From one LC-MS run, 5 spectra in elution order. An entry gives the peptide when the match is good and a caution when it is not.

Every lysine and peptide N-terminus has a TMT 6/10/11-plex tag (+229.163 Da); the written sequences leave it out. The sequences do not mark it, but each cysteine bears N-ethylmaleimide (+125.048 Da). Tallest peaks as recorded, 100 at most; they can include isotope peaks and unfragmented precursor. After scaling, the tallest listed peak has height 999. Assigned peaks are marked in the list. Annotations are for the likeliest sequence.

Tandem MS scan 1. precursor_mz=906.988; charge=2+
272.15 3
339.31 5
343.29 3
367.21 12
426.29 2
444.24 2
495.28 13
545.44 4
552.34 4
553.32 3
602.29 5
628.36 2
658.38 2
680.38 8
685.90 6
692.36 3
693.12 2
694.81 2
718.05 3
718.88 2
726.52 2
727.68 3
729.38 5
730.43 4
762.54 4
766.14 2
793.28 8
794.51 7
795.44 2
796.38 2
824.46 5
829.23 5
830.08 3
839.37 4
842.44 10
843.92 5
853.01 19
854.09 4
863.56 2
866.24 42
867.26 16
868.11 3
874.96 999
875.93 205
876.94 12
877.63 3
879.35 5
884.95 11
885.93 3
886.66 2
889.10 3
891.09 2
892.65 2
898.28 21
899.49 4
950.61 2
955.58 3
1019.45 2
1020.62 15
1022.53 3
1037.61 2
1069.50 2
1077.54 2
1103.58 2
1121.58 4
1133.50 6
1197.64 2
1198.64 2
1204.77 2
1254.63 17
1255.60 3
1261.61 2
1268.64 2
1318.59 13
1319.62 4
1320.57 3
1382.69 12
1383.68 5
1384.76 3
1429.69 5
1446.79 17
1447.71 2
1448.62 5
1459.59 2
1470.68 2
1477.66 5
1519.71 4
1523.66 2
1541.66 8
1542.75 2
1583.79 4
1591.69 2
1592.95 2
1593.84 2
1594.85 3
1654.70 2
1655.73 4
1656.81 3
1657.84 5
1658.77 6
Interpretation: HQGQNLLTM(+15.99)TTAPR (prob. 60%)

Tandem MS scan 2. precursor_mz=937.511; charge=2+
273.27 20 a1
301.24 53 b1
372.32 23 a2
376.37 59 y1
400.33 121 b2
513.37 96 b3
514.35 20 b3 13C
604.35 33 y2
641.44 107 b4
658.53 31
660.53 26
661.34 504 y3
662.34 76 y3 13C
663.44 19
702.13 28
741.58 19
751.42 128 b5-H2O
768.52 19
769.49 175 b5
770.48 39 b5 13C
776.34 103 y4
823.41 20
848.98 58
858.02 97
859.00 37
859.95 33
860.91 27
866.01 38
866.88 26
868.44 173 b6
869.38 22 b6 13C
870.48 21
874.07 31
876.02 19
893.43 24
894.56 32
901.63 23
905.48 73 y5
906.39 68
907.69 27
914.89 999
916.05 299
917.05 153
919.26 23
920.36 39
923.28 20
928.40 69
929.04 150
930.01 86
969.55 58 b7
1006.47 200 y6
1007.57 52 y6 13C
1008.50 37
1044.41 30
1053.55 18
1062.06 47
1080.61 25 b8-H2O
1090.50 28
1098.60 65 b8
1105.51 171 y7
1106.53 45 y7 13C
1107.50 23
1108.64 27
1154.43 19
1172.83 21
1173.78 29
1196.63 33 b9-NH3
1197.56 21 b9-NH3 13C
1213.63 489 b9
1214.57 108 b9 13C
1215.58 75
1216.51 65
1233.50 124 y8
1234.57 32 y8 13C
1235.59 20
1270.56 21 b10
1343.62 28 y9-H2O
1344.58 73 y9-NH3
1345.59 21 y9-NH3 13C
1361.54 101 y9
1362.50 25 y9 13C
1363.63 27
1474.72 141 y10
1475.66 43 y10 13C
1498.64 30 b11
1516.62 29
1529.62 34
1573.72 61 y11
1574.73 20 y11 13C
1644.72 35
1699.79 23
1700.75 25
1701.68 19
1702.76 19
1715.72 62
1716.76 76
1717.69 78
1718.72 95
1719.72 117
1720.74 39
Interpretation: AVLQQVTEDGCK (prob. 99%)

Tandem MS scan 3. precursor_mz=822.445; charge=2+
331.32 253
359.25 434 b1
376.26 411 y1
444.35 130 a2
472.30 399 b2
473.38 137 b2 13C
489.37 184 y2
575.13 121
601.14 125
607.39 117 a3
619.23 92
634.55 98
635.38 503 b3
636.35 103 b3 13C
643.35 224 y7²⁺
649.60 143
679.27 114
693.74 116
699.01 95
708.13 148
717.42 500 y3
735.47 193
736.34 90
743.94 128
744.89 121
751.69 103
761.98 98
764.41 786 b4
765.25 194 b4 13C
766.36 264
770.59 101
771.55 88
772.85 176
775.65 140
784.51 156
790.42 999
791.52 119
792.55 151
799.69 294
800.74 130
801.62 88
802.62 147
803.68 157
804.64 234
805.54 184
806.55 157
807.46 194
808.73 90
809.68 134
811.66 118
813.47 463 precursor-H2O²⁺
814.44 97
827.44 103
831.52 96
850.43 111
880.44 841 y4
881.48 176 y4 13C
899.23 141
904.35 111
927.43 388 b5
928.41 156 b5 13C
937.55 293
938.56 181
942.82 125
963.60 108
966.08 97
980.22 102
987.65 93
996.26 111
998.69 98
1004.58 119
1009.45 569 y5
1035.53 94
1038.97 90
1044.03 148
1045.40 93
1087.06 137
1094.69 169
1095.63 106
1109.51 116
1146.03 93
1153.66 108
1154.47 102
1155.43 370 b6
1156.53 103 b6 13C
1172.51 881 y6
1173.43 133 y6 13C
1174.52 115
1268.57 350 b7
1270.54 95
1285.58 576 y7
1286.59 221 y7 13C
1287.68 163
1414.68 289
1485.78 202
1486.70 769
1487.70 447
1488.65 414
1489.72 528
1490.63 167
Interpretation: ELYEYCIK (prob. 99%)

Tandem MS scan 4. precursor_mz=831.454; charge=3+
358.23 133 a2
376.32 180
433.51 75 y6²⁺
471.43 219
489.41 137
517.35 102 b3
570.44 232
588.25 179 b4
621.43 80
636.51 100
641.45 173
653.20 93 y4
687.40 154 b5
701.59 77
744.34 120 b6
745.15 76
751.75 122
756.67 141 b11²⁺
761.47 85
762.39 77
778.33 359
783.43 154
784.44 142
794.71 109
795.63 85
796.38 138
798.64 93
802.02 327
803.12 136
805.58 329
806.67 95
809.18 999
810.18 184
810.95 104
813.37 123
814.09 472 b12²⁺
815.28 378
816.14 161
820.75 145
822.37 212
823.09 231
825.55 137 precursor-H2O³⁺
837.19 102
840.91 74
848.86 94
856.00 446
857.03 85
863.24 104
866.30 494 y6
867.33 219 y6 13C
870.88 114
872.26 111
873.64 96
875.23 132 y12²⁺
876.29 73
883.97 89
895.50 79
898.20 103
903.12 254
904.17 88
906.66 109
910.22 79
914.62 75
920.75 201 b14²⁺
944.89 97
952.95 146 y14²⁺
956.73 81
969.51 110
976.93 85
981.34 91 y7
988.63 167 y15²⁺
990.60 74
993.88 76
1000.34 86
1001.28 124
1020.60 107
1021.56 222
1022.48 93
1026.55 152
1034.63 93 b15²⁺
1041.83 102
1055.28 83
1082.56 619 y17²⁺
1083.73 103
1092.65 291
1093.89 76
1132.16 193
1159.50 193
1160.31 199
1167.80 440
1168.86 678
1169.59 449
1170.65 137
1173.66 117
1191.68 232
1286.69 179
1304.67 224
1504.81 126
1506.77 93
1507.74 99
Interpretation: VGMAVGSPLLKDNVCYSR (prob. 99%)

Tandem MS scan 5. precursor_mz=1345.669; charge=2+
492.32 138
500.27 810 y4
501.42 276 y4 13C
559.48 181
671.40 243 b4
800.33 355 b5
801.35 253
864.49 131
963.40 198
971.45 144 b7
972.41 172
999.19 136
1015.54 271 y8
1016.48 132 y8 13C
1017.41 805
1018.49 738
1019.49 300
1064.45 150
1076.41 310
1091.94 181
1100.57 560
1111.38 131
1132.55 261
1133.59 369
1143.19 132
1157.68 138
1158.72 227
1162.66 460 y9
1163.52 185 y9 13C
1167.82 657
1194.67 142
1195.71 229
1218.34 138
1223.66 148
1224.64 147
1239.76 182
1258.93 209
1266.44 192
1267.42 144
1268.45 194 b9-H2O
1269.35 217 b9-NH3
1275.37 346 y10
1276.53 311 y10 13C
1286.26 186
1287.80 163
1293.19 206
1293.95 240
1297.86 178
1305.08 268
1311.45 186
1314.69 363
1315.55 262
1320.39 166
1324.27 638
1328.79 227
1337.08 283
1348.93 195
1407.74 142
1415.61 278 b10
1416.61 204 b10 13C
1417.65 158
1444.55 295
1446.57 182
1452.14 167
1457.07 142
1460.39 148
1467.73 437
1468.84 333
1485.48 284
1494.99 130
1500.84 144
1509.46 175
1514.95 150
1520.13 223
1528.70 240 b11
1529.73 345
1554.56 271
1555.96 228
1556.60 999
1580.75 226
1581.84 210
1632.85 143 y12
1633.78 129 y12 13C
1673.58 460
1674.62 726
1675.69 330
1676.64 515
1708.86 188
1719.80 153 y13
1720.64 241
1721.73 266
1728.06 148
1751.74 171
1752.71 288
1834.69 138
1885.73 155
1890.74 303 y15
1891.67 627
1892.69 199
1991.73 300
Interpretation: VTQLEGNSCEIFWETVPPMR (prob. 90%)

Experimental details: The sample was taken from Mus musculus. Digestion: trypsin. Spectra were acquired by CID fragmentation; the instrument was LTQ Orbitrap Velos. Expect fragment mass errors of up to 0.5 m/z.